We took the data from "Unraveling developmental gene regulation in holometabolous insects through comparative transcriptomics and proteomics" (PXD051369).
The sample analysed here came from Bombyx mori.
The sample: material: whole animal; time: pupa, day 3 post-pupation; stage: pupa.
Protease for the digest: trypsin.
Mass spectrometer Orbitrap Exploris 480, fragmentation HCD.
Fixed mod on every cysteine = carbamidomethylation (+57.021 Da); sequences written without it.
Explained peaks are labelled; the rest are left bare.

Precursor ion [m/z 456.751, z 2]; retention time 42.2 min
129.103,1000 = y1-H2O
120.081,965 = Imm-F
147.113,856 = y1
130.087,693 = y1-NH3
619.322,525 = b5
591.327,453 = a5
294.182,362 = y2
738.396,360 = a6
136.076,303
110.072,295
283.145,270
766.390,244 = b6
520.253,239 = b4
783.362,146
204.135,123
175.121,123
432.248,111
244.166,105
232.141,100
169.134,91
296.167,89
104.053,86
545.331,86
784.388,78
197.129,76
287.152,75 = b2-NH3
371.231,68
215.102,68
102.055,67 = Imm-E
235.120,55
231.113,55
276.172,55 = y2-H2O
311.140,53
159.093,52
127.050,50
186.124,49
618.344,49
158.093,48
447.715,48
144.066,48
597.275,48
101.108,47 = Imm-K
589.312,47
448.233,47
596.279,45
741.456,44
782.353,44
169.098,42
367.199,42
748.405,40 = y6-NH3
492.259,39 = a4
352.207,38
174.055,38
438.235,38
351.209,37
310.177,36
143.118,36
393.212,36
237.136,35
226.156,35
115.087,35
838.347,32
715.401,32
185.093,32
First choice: FRESVFK - high, 85%
Share of listed intensity explained: 63%
Bonds covered: 3 of 6
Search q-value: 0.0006
Protein match: Cytochrome b-c1 complex subunit 8 (101745824, A0A8R1WHR8)
Location: 42-48
Organism: Bombyx mori
Measured neutral mass: 911.487 Da